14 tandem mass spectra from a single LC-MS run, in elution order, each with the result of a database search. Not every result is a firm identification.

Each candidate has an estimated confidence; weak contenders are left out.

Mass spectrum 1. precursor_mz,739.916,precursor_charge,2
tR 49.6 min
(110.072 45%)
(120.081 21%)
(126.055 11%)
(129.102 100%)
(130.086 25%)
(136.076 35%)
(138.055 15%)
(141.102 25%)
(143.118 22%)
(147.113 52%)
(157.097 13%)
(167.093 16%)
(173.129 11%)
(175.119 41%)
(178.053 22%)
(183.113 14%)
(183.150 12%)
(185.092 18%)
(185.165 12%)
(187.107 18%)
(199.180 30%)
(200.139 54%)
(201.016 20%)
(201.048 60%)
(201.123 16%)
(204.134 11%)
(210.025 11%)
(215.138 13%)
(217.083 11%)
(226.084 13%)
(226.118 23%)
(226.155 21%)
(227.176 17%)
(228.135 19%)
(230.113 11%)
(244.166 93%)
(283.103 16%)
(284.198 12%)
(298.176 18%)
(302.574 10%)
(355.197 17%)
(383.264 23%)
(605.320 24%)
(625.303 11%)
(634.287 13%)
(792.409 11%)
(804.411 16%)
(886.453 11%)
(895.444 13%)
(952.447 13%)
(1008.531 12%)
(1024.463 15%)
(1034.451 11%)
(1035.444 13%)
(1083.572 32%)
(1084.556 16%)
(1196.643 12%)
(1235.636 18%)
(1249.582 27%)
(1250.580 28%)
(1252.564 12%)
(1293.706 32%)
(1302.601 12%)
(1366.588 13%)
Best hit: (cam)-KPLPDNVSVVEPK
ID confidence: long shot
Runners-up: K(cam)PLPDNVSVVEPK [long shot]
The doubt is over which residue is modified.
Observed mass: 1477.817 Da
Interpreted peaks, assuming the first:
ion	m/z
y1-H2O	129.102
y1-NH3	130.086
y1	147.113
y2-H2O	226.155
y2	244.166
y3-H2O	355.197
y10	1083.572
y11	1196.643
y12	1293.706

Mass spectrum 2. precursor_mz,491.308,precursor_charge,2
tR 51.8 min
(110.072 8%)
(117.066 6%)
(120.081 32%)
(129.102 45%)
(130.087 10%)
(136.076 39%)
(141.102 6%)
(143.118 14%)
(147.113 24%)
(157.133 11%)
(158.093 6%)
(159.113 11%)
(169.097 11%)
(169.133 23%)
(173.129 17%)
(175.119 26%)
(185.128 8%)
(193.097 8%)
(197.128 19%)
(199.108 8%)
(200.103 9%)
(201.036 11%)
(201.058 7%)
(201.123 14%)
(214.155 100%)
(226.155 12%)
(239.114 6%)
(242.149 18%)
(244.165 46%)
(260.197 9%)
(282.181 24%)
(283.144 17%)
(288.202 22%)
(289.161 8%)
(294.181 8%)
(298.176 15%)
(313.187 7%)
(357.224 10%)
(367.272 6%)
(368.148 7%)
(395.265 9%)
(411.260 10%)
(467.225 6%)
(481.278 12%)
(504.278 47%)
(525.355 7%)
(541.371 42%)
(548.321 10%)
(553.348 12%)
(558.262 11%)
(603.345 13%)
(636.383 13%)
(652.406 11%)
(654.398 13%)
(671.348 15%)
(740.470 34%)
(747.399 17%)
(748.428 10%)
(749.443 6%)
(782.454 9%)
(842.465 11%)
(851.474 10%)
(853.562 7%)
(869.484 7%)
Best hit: (cam)-ALAQPALIK
ID confidence: likely
Observed mass: 980.601 Da
Interpreted peaks:
ion	m/z
y1-H2O	129.102
y1-NH3	130.087
y1	147.113
a2	214.155
b2	242.149
y2	260.197
int(PAL)	282.181
b3	313.187
int(PALI)	395.265
y5	541.371
y6-NH3	652.406
y7	740.470

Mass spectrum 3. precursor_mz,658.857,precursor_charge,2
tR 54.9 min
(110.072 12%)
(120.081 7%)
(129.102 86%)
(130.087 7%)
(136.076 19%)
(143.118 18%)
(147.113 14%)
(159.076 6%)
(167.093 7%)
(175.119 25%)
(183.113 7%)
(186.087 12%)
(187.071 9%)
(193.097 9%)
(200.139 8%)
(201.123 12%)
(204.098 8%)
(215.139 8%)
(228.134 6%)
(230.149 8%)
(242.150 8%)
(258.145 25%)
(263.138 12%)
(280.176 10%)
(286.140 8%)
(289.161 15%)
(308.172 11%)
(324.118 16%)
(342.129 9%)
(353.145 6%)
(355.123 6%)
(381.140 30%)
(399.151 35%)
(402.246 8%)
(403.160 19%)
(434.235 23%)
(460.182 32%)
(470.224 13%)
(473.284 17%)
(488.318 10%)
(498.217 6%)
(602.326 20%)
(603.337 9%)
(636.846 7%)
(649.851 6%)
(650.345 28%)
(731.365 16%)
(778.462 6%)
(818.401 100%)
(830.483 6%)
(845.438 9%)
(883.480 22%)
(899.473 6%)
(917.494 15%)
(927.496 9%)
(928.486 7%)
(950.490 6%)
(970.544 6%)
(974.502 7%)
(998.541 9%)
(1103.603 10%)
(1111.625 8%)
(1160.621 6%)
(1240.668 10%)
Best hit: RLVGWGVDTTGR
ID confidence: toss-up
Observed mass: 1315.699 Da
Interpreted peaks:
ion	m/z
y1	175.119
y4	434.235
prec-H2O++	649.851
prec-NH3++	650.345
b8	883.480
y11	1160.621

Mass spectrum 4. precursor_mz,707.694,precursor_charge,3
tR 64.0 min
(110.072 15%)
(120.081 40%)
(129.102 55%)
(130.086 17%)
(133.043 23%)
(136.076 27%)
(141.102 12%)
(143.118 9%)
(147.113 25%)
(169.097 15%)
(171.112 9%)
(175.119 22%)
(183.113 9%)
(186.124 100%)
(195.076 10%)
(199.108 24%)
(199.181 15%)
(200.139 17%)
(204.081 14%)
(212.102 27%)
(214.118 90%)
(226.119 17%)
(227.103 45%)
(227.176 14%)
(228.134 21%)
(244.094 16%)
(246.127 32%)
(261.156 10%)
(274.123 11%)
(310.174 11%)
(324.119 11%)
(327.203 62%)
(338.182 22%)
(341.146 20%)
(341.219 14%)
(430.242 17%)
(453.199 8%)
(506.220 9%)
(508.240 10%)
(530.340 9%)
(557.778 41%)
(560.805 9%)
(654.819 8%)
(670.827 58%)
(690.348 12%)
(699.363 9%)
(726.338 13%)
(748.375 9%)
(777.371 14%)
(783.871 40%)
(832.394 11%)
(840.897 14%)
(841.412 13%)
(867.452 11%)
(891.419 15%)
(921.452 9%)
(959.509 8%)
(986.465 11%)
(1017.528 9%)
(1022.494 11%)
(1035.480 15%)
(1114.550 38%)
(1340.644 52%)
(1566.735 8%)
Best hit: NVLINPEPEPNEEDRINK as its M+1 isotope
ID confidence: near certain
PTMs: none; Molecular formula: C90H146N26O33; Explained intensity: 64%; Observed mass: 2120.060 Da (M+1 peak)
Interpreted peaks:
ion	m/z
y1-H2O	129.102
y1-NH3	130.086
y1	147.113
a2	186.124
int(PE-CO)	199.108
int(LI-CO)	199.181
int(IN-CO)	200.139
int(NP)	212.102
b2	214.118
int(PE)	227.103
int(LI)	227.176
int(IN)	228.134
int(NE)	244.094
y2	261.156
b3-NH3	310.174
b3	327.203
int(NPE)	341.146
int(LIN)	341.219
int(PEPE)	453.199
y4	530.340
y9++	557.778
y11++	670.827
y12-H2O++	726.338
y13++	783.871
y14++	840.897
b16-H2O++	921.452
y9	1114.550
y11	1340.644
y13	1566.735

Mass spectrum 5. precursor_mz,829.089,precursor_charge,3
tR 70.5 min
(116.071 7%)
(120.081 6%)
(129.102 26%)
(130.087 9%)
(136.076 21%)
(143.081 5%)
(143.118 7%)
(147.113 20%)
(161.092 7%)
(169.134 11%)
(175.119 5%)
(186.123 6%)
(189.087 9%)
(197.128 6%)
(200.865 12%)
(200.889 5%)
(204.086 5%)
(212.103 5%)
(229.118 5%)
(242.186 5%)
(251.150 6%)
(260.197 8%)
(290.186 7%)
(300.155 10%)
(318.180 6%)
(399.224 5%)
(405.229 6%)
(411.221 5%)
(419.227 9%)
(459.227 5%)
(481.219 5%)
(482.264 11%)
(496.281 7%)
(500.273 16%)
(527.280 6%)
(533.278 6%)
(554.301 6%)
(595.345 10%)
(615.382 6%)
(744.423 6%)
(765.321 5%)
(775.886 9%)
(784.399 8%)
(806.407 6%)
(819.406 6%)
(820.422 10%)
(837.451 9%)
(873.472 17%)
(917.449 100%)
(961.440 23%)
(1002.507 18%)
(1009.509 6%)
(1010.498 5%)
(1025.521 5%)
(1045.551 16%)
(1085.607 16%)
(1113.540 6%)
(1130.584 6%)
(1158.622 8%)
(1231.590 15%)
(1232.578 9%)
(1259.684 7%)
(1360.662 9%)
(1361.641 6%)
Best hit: STPVSKDPNVVETQEEENQILK as its M+1 isotope
ID confidence: very likely
PTMs: none; Molecular formula: C105H174N28O41; Explained intensity: 26%; Observed mass: 2484.245 Da (M+1 peak)
Interpreted peaks:
ion	m/z
y1-H2O	129.102
y1-NH3	130.087
y1	147.113
a2	161.092
b2	189.087
y2-H2O	242.186
y2	260.197
int(PVSKD)	527.280
y5	615.382
y6	744.423
b15++	806.407
y7	873.472
y8	1002.507
b10	1025.521
y9-NH3	1113.540
y9	1130.584
y11	1360.662

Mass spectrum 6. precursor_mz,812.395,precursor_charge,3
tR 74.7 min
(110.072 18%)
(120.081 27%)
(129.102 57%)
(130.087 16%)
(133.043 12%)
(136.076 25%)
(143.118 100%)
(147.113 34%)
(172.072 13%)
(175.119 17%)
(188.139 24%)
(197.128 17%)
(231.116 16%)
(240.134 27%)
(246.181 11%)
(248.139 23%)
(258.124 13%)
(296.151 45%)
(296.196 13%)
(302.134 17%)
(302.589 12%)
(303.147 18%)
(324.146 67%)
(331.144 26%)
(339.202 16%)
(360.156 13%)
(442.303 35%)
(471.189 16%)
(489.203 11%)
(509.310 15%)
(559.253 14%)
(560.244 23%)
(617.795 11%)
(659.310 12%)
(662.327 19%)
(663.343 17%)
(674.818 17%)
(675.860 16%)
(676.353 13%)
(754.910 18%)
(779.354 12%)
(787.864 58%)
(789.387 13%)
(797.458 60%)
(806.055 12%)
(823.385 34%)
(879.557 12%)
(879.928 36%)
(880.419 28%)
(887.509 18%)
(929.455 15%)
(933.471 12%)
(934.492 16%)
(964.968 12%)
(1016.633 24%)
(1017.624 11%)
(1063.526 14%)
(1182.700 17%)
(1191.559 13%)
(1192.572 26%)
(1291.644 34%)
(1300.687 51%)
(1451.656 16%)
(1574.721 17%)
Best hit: QFTEAVLAPEGAPNRDQNFSDK as its M+1 isotope
ID confidence: very likely
PTMs: none; Molecular formula: C105H160N30O37; Explained intensity: 32%; Observed mass: 2434.163 Da (M+1 peak)
Interpreted peaks:
ion	m/z
F immonium	120.081
y1-H2O	129.102
y1-NH3	130.087
y1	147.113
a2	248.139
b2-H2O	258.124
int(TEA)	302.134
b3-NH3	360.156
b4-NH3	489.203
b5-H2O	559.253
b5-NH3	560.244
b6-NH3	659.310
y12++	674.818
y14-NH3++	779.354
y14++	787.864
prec-H2O+++	806.055
y15++	823.385
y16++	879.928
y17++	929.455
y18++	964.968
y14	1574.721

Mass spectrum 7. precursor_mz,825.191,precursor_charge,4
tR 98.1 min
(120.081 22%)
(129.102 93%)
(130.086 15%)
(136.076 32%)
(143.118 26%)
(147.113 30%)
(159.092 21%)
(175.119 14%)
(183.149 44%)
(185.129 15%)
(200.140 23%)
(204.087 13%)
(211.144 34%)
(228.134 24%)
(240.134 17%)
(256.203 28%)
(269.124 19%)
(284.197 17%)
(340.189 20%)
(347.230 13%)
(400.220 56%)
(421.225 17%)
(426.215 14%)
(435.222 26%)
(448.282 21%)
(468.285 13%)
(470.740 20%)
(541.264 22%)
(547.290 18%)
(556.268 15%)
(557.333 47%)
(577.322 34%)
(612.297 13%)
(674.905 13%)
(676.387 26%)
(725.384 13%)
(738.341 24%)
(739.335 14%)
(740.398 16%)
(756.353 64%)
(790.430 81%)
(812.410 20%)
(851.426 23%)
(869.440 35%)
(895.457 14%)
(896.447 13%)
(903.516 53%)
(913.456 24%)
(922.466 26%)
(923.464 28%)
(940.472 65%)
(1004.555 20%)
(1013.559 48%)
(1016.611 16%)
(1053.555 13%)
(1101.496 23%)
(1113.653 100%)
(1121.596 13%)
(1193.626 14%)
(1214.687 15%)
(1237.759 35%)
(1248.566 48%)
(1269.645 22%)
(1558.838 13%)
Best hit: EAKPSENIAITDPIEKTENTPLINVETTVK as its M+3 isotope
ID confidence: near certain
PTMs: none; Molecular formula: C143H240N36O52; Explained intensity: 70%; Observed mass: 3296.735 Da (M+3 peak)
Interpreted peaks:
ion	m/z
y1-H2O	129.102
y1-NH3	130.086
y1	147.113
int(PI-CO)	183.149
int(IA)	185.129
int(AK)	200.140
int(PI)	211.144
int(NI)	228.134
int(PIE)	340.189
y3	347.230
b8-H2O++	426.215
b8++	435.222
y4	448.282
int(PIEK)	468.285
b9++	470.740
int(PSENI)	541.264
y10++	557.333
y5	577.322
int(PSENIA)	612.297
y6	676.387
b7-H2O	738.341
b7-NH3	739.335
b14++	740.398
b7	756.353
y7	790.430
b8-H2O	851.426
b8	869.440
y8	903.516
b9-H2O	922.466
b9-H2O 13C	923.464
b9	940.472
y18-H2O++	1004.555
y18++	1013.559
y9	1016.611
b10	1053.555
y10	1113.653
y20++	1121.596
y11	1214.687
b12	1269.645
y14	1558.838

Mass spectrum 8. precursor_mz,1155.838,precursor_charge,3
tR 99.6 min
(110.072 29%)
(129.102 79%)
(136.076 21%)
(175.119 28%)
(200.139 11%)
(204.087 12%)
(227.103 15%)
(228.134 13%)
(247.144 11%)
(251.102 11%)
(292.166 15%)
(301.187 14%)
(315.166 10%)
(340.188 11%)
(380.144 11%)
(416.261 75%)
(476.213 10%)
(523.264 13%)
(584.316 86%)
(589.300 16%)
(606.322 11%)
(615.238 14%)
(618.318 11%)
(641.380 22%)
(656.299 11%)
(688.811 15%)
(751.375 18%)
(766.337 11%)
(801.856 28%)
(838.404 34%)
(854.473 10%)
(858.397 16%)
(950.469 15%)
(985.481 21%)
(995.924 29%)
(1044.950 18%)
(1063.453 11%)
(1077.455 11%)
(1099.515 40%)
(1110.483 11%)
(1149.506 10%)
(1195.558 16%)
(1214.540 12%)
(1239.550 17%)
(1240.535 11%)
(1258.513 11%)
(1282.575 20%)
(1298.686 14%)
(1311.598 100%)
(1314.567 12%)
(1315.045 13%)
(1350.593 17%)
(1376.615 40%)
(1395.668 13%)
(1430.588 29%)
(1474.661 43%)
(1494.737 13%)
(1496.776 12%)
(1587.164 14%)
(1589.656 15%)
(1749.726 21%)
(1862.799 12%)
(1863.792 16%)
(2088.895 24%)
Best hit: KYSNLC(cam)ALC(cam)EHPEIC(cam)DYPDNFSGYDGALR as its M+1 isotope
ID confidence: near certain
PTMs: carbamidomethylation on C6, carbamidomethylation on C9 and carbamidomethylation on C15; Molecular formula: C149H218N40O50S3; Explained intensity: 64%; Observed mass: 3464.492 Da (M+1 peak)
Interpreted peaks:
ion	m/z
H immonium	110.072
Y immonium	136.076
y1	175.119
int(NL-CO)	200.139
int(PE)	227.103
int(NL)	228.134
int(YS)	251.102
b2	292.166
int(SNL)	315.166
int(PEI)	340.188
y4	416.261
b4-NH3	476.213
b5-NH3	589.300
b5	606.322
y12++	656.299
b11++	688.811
y7	751.375
b13++	801.856
y8	838.404
b14++	858.397
b8	950.469
y9	985.481
b16++	995.924
y18++	1044.950
b17++	1077.455
y10	1099.515
prec-H2O+++	1149.506
y11	1214.540
b10	1239.550
b20++	1240.535
y12	1311.598
y22++	1314.567
b11	1376.615
y13	1474.661
y27++	1587.164
y15	1749.726
y16	1862.799
y16 13C	1863.792
y18	2088.895

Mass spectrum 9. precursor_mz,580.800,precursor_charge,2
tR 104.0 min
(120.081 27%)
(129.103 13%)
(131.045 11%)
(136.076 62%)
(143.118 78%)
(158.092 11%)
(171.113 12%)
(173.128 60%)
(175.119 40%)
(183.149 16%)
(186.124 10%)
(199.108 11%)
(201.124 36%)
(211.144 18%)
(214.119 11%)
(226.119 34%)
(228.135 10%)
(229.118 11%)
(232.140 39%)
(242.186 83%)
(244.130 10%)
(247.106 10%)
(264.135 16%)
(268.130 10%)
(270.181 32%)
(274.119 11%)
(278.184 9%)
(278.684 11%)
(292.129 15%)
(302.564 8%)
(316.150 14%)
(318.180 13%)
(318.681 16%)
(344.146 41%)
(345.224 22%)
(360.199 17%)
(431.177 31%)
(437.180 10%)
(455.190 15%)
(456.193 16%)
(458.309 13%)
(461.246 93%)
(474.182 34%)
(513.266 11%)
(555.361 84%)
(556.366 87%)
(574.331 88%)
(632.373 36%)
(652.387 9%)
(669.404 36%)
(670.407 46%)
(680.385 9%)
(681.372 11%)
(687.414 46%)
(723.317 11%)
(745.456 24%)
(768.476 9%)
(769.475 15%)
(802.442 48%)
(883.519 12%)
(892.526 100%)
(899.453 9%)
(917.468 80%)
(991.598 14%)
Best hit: (carb)-SIDDLLTQGR
ID confidence: very likely
PTMs: carbamylation on the N-terminus; Molecular formula: C47H81N15O19; Explained intensity: 34%; Observed mass: 1159.585 Da
Interpreted peaks:
ion	m/z
b1	131.045
y1-NH3	158.092
y1	175.119
b2-H2O	226.119
y2	232.140
b2	244.130
int(IDD)	344.146
y3	360.199
y4	461.246
b4	474.182
y5	574.331
y6-H2O	669.404
y6	687.414
y7	802.442
y8-H2O	899.453
y8	917.468

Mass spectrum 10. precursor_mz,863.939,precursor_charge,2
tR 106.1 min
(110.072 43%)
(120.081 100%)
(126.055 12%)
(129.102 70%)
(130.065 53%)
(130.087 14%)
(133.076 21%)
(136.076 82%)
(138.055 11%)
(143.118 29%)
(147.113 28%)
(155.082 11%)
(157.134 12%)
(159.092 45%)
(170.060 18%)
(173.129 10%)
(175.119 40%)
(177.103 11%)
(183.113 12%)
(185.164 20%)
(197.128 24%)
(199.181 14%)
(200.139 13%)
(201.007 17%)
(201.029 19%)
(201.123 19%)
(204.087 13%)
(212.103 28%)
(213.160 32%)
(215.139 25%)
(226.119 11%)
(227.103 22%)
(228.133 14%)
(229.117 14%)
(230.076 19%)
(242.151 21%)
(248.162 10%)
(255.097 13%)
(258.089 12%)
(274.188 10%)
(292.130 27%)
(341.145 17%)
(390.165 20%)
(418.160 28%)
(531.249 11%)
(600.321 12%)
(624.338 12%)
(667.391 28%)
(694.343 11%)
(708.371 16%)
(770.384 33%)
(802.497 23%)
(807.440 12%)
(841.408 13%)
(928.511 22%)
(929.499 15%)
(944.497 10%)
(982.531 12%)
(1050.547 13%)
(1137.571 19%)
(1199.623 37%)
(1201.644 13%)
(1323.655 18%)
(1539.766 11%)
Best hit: VLVASNFDSVVFDADK as its M+1 isotope
ID confidence: long shot
Observed mass: 1725.863 Da (M+1 peak)
Interpreted peaks:
ion	m/z
F immonium	120.081
y1-H2O	129.102
y1-NH3	130.087
y1	147.113
a2	185.164
b2	213.160
y6	694.343

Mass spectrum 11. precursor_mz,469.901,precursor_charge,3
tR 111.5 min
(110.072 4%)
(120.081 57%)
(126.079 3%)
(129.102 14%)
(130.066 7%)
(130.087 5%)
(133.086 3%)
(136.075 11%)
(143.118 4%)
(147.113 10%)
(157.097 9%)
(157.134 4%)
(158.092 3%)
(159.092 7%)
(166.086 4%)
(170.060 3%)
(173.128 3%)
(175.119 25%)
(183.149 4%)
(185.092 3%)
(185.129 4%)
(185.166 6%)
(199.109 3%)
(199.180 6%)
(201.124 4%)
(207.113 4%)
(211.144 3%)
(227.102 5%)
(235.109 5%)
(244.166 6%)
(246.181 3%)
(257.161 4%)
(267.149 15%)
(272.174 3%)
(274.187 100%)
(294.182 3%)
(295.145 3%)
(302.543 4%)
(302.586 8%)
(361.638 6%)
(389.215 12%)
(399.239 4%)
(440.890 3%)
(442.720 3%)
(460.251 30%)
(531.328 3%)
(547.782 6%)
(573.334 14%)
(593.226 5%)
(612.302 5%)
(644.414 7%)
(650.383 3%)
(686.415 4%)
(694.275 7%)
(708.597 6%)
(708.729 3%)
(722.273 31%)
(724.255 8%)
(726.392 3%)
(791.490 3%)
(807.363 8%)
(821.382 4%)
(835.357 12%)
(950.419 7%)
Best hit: SPEWAELIADVR with a sodium ion in place of a proton (+21.982 Da); the site is not settled
ID confidence: very likely
Observed mass: 1406.681 Da
Interpreted peaks:
ion	m/z
a2	157.097
int(IA-CO)	157.134
y1-NH3	158.092
W immonium	159.092
y1	175.119
b2	185.092
int(IA)	185.129
int(PE-CO)	199.109
int(PE)	227.102
y2-NH3	257.161
y2	274.187
y3	389.215
y11+++	440.890
y4	460.251
y9++	547.782
y5	573.334
y10++	612.302
y6	686.415
a6	694.275
b6	722.273
a7	807.363
b7	835.357

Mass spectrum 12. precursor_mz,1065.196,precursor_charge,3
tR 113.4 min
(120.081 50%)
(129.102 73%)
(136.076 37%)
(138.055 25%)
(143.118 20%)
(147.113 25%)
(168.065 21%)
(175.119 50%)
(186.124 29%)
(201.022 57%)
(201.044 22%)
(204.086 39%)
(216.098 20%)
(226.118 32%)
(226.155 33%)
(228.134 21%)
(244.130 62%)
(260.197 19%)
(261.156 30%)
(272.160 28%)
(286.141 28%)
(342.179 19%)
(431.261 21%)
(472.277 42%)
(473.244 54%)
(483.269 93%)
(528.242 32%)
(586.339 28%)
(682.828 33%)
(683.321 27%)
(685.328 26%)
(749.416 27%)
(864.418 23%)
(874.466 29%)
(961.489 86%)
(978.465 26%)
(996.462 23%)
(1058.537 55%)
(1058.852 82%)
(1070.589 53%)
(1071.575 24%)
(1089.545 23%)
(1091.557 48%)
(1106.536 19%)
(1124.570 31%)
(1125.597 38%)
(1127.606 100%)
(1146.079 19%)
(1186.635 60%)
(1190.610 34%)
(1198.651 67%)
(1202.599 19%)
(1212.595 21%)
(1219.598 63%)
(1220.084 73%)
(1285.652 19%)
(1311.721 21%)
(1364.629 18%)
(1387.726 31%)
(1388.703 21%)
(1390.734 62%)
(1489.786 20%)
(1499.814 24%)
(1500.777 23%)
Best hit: QEDDGNKLIFEC(cam)QLLSNPKPDIQWFR as its M+3 isotope
ID confidence: very likely
PTMs: carbamidomethylation on C12; Molecular formula: C142H216N38O44S; Explained intensity: 21%; Observed mass: 3192.566 Da (M+3 peak)
Interpreted peaks:
ion	m/z
F immonium	120.081
y1	175.119
y5	749.416
y7	961.489
b9-NH3	996.462
prec-NH3+++	1058.537
y8-H2O	1071.575
y17++	1089.545
b19-H2O++	1106.536
y18++	1146.079
y9	1186.635
b21-H2O++	1212.595
y11	1387.726
y12	1500.777

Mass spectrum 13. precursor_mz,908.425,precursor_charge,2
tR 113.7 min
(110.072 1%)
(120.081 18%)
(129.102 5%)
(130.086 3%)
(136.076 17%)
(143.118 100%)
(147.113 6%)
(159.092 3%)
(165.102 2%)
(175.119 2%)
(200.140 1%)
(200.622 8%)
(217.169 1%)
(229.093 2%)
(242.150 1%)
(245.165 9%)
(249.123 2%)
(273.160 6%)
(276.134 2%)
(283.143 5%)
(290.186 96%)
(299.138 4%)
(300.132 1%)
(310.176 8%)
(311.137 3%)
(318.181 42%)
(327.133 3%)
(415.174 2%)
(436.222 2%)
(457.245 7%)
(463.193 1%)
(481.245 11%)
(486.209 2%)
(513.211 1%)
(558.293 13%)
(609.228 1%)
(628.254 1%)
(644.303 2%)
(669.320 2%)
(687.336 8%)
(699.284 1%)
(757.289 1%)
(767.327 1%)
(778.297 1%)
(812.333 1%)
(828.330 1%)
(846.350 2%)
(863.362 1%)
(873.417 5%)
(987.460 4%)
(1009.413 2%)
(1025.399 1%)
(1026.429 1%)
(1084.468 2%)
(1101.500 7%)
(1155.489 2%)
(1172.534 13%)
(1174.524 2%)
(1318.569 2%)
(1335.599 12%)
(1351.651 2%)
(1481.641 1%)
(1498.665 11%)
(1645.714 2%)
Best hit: (cam)-LFYYANNWETFYK
ID confidence: likely
Observed mass: 1814.835 Da
Interpreted peaks:
ion	m/z
F immonium	120.081
y1-H2O	129.102
y1-NH3	130.086
Y immonium	136.076
a1	143.118
y1	147.113
W immonium	159.092
int(NN)	229.093
int(TF)	249.123
int(FY-CO)	283.143
a2	290.186
int(YY-CO)	299.138
int(ANN)	300.132
y2	310.176
int(FY)	311.137
b2	318.181
int(YY)	327.133
int(NNW)	415.174
y3	457.245
int(YANN)	463.193
b3	481.245
int(ANNW)	486.209
y4	558.293
b4	644.303
y5-H2O	669.320
y5	687.336
y6	873.417
y7	987.460
y8-NH3	1084.468
y8	1101.500
y9	1172.534
y10-NH3	1318.569
y10	1335.599
y11-NH3	1481.641
y11	1498.665

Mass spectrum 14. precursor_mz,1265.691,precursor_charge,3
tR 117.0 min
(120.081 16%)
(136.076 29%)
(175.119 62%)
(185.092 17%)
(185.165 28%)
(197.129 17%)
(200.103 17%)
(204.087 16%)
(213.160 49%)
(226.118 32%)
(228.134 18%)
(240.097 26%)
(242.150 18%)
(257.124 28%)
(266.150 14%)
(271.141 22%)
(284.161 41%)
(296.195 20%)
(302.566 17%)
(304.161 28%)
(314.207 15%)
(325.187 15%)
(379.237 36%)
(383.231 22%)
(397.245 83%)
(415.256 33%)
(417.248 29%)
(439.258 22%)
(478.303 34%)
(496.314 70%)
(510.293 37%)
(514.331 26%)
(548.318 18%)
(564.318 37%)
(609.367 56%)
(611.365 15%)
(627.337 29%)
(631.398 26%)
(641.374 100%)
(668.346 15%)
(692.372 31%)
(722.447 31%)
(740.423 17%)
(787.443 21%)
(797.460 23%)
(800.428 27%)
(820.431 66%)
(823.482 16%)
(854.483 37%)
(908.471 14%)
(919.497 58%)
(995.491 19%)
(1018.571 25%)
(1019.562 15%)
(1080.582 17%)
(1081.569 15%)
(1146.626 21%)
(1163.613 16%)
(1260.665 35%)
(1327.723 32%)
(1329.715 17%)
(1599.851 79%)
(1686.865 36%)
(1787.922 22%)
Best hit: IVTTVPVLEAVITQETLAQTSPELNQVVQQFIER as its M+1 isotope
ID confidence: near certain
PTMs: none; Molecular formula: C169H281N43O55; Explained intensity: 53%; Observed mass: 3794.051 Da (M+1 peak)
Interpreted peaks:
ion	m/z
F immonium	120.081
y1	175.119
int(SP)	185.092
a2	185.165
int(VP)	197.129
int(AQ)	200.103
b2	213.160
int(LN)	228.134
int(QQ)	257.124
b3-H2O	296.195
y2	304.161
b3	314.207
b4-H2O	397.245
b4	415.256
y3	417.248
int(PVLE)	439.258
b5-H2O	496.314
int(PVLEA)	510.293
y4	564.318
y5	692.372
y13++	800.428
y6	820.431
y7	919.497
y8	1018.571
y9	1146.626
y10	1260.665
y13	1599.851
y14	1686.865
y15	1787.922

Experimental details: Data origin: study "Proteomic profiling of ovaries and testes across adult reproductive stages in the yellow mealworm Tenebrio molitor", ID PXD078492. Sample from Tenebrio molitor. Sample details: material: ovary; time: 1 days post-eclosion. The digestion used trypsin. MS instrument: Q Exactive HF | fragmentation: HCD.